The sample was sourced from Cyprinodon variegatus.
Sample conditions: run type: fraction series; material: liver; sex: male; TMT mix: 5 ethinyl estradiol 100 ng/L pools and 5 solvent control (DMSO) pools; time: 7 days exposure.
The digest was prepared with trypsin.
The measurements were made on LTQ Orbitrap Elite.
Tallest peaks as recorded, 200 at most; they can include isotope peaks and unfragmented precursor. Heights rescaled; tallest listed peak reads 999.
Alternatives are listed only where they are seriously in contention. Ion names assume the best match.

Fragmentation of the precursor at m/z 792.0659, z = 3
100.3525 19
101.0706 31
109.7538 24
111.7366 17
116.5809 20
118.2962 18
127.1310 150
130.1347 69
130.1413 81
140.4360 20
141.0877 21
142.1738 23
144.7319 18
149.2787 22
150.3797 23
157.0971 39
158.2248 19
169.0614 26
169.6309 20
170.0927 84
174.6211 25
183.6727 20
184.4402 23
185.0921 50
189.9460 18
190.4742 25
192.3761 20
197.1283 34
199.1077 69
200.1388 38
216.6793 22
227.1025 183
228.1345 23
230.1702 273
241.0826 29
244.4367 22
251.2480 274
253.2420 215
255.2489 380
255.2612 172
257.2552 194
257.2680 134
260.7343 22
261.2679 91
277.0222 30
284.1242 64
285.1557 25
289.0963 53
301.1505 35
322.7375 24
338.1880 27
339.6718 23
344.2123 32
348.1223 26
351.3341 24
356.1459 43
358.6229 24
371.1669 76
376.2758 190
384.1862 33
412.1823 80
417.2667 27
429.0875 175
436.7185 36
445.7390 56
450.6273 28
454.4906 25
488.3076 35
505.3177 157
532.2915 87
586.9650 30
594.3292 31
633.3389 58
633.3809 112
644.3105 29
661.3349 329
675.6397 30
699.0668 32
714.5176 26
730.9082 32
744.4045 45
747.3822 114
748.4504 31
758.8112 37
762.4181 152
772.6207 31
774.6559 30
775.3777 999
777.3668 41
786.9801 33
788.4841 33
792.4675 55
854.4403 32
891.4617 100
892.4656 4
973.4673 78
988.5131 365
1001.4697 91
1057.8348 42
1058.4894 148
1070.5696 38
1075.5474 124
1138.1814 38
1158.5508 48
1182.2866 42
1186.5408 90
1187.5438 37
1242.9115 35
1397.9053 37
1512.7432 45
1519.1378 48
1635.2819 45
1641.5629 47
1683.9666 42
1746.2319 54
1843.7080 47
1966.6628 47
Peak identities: 376.2758: y1; 505.3177: y2; 633.3809: y3; 762.4181: y4; 891.4617: y5; 988.5131: y6; 1075.5474: y7; 344.2123: b1; 532.2915: b3; 661.3349: b4; 775.3777: b5; 1001.4697: b7; 1058.4894: b8; 744.4045: y4-H2O; 644.3105: b4-NH3; 417.2667: a2; 633.3389: a4; 747.3822: a5; 284.1242: int(PEG); 356.1459: int(PEE); 412.1823: int(PEGQ); 101.0706: Imm-Q; 230.1702: intact tag; 127.1310: reporter ion; 130.1347: reporter ion; 130.1413: reporter ion; 892.4656: y5 iso1
Candidate peptides:
  (tmt)-NTSENPEGQLSPEEQEK(tmt) (confidence 99%)
Chemical formula: C93[13C]8H162N24[15N]2O39; Mass error: +2.4 ppm; Explained intensity: 46%; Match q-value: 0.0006; Source protein: Zinc finger protein 185-like (A0A3Q2GQT5); Location: 132-148; Species: Cyprinodon variegatus; Observed mass: 2373.176 Da; Residues the ladder does not order: T2-S3, P6-E7, Q9-L10